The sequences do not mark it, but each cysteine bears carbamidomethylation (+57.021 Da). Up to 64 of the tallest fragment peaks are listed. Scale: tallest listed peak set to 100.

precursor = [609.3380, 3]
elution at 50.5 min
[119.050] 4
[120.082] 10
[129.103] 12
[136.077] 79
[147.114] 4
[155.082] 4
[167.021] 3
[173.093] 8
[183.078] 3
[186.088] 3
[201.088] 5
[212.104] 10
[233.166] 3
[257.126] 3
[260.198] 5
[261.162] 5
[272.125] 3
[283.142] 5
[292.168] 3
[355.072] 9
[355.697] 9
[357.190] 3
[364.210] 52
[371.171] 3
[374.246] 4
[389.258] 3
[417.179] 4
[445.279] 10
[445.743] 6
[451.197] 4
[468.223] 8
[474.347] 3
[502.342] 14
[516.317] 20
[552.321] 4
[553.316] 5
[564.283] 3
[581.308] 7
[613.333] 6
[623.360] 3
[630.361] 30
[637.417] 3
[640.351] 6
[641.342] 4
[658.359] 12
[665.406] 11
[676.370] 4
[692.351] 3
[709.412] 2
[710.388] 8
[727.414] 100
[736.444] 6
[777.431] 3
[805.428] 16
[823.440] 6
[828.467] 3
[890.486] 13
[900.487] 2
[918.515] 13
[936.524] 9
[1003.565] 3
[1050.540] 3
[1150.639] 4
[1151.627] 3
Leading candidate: EAAYKIFLYPNAGQLK, probability 0.99
PTMs: none; Elemental formula: C87H132N20O23; Monoisotopic mass: 1824.9774 Da; Precursor mass error: +8.1 ppm; Share of listed intensity explained: 86%; Cleavages seen: 11 of 15; Organism: Homo sapiens; Neutral mass: 1824.992 Da
Interpreted peaks: 120.08 -> imm(F), 129.10 -> y_1-H2O, 136.08 -> imm(Y), 147.11 -> y_1, 173.09 -> a_2, 183.08 -> b_2-H2O, 186.09 -> NA internal, 201.09 -> b_2, 212.10 -> PN internal, 233.17 -> IF-CO internal, 257.13 -> AGQ internal, 260.20 -> y_2, 261.16 -> IF internal, 272.13 -> b_3, 283.14 -> PNA internal, 292.17 -> YK internal, 355.70 -> y_7-NH3^2+, 364.21 -> y_7^2+, 371.17 -> NAGQ internal, 374.25 -> IFL internal, 389.26 -> KIF internal, 417.18 -> b_4-H2O, 445.28 -> y_4, 445.74 -> y_8^2+, 468.22 -> PNAGQ internal, 502.34 -> KIFL internal, 516.32 -> y_5, 552.32 -> YKIF internal, 581.31 -> PNAGQL internal, 613.33 -> y_6-NH3, 630.36 -> y_6, 658.36 -> b_6-H2O, 676.37 -> b_6, 710.39 -> y_7-NH3, 727.41 -> y_7, 805.43 -> b_7-H2O, 823.44 -> b_7, 890.49 -> y_8, 918.52 -> b_8-H2O, 936.52 -> b_8, 1003.57 -> y_9, 1150.64 -> y_10

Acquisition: The sample originates from Homo sapiens. Digestion protease: trypsin. The fragmentation method was HCD.